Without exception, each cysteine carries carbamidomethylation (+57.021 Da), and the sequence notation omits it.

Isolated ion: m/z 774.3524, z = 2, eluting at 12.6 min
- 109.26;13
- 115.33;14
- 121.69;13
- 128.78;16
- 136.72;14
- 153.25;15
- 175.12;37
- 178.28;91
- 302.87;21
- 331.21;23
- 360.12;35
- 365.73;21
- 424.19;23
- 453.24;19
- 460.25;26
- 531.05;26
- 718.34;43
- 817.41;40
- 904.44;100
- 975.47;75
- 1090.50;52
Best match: VGGPM(ox)DASVEEEGVR - strong; alternatively VGGP(ox)MDASVEEEGVR - very weak
The doubt is over which residue is modified.
PTMs: oxidation on M5 | Elemental formula: C62H102N18O26S | Calculated monoisotopic mass: 1546.6933 Da | Precursor error: -2.0 ppm | Backbone bonds with an ion: 8 of 14 | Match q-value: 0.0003 | From protein: Cystatin-C (CST3, P01034) | Position in protein: 36-50 | Measured neutral mass: 1546.690 Da | Residues the ladder does not order: V1-M5, G13-V14
Explained peaks, taking the likeliest candidate:
- 109.26;13 unknown
- 115.33;14 unknown
- 121.69;13 unknown
- 128.78;16 unknown
- 136.72;14 unknown
- 153.25;15 unknown
- 175.12;37 y1
- 178.28;91 unknown
- 302.87;21 unknown
- 331.21;23 y3
- 360.12;35 internal-PM(ox)D
- 365.73;21 unknown
- 424.19;23 unknown
- 453.24;19 unknown
- 460.25;26 y4
- 531.05;26 unknown
- 718.34;43 y6
- 817.41;40 y7
- 904.44;100 y8
- 975.47;75 y9
- 1090.50;52 y10

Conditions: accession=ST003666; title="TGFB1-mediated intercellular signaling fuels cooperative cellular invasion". Sample from Homo sapiens. The study asks how leader and follower cell subpopulations, isolated from a collectively invading cancer cell population by image-guided selection (SaGA), communicate during cooperative invasion. Conditioned media from the two subpopulations were compared by label-free proteomics to define differences in their secreted proteins. Recorded for this sample: material: conditioned medium; strain: follower subpopulation. The peptides come from proteins digested with trypsin. Instrument = Thermo Orbitrap Fusion Lumos Tribrid; fragmentation = HCD.